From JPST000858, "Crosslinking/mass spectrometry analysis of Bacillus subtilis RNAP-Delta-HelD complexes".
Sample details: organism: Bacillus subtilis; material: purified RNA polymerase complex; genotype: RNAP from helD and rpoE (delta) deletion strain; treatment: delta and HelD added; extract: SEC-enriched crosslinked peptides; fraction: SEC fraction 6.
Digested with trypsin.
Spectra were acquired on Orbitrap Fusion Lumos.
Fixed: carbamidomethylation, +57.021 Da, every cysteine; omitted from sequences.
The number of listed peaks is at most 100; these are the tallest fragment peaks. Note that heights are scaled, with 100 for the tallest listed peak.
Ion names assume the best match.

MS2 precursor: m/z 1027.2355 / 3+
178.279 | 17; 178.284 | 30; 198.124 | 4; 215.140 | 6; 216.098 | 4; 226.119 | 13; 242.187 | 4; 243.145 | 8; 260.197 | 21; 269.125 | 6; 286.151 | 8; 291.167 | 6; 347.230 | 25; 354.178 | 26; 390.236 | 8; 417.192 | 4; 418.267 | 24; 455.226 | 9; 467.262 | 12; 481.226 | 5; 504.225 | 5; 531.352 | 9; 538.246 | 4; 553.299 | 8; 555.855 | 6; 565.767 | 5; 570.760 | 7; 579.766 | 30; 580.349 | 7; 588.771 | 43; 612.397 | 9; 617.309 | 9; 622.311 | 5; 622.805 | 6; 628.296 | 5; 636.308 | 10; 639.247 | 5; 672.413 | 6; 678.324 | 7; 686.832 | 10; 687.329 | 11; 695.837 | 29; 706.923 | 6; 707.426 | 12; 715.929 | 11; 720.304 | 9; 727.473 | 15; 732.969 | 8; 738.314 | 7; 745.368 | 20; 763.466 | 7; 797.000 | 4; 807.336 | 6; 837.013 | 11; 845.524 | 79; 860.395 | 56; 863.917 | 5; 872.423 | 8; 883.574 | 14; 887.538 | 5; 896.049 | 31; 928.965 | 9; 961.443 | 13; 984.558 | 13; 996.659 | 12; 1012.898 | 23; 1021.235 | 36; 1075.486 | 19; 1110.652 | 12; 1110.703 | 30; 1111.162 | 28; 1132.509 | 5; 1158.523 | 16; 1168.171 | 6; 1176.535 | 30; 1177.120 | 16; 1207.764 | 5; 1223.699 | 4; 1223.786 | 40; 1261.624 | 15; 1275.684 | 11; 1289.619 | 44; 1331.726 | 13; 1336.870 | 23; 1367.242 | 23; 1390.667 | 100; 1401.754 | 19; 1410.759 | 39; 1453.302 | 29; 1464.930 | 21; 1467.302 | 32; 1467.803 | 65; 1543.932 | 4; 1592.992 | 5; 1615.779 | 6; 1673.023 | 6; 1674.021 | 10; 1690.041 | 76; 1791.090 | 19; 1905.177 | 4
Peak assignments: {"198.124": "int(PQ-CO)", "215.140": "int(TI)", "216.098": "int(TN)", "226.119": "int(PQ)", "242.187": "y2-H2O", "260.197": "y2", "269.125": "b2-NH3", "286.151": "b2", "347.230": "y3", "354.178": "int(PQQ)", "417.192": "b3", "418.267": "y4", "455.226": "int(TPQQ)", "467.262": "int(PQQL)", "481.226": "b8++", "504.225": "b4", "531.352": "y5", "538.246": "b9++", "555.855": "y10++", "579.766": "b10-H2O++", "580.349": "int(PQQLI)", "588.771": "b10++", "612.397": "y11++", "617.309": "b5", "636.308": "b11-H2O++", "686.832": "b12-H2O++", "687.329": "b12-NH3++", "695.837": "b12++", "727.473": "y7", "732.969": "y13++", "745.368": "b6", "797.000": "y14++", "837.013": "y15-NH3++", "845.524": "y15++", "860.395": "b7", "863.917": "b15-NH3++", "872.423": "b15++", "883.574": "y8", "887.538": "y16-NH3++", "896.049": "y16++", "928.965": "b16++", "961.443": "b8", "996.659": "y9", "1021.235": "p-H2O+++", "1075.486": "b9", "1110.652": "y20++", "1110.703": "y10", "1111.162": "y20++ M+1", "1158.523": "b10-H2O", "1168.171": "y21++", "1176.535": "b10", "1177.120": "b20++", "1223.699": "y22-NH3++", "1223.786": "y11", "1261.624": "a11", "1289.619": "b11", "1331.726": "b23++", "1336.870": "y12", "1367.242": "b24++", "1390.667": "b12", "1401.754": "b25-H2O++", "1410.759": "b25++", "1464.930": "y13", "1467.302": "b26++", "1467.803": "b26++ M+1", "1592.992": "y14", "1615.779": "b14", "1673.023": "y15-NH3", "1674.021": "y15-NH3 M+1", "1690.041": "y15", "1791.090": "y16"}
Peptide: ERMSIQDTNTITPQQLINIRPVIASIK
Confidence in the match: 90%
Competing matches: REMSIQDTNTITPQQLINIRPVIASIK 10%
Modified residues: none; Elemental formula: C133H231N39O42S; Monoisotopic mass: 3078.6860 Da; Order not fixed by the main ion series: E1-R2, P21-V22